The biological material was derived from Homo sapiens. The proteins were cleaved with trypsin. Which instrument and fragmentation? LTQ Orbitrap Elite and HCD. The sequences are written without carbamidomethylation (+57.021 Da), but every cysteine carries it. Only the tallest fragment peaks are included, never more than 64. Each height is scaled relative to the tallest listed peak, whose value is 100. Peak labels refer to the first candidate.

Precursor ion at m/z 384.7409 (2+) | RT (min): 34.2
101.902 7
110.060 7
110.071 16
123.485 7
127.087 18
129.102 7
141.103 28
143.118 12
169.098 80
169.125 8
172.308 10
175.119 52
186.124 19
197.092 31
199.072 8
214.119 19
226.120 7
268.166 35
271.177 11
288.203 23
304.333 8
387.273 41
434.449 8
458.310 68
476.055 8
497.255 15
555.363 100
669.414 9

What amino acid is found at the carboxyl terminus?
R = arginine.

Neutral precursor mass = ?
(m/z − 1.00728) × 2 = 767.467 Da.

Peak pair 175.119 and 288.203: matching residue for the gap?
The peaks are 113.084 apart, matching leucine or isoleucine (L/I) with residue mass 113.084.

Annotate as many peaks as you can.
mz,ion
555.363,y5
169.098,int. PA
458.310,y4
175.119,y1
387.273,y3
268.166,int. PAV
197.092,b2-NH3
141.103,int. PA-CO
288.203,y2
214.119,b2
186.124,a2
271.177,y2-NH3

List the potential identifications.
VNPAVIR (0.99)

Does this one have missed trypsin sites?
Zero.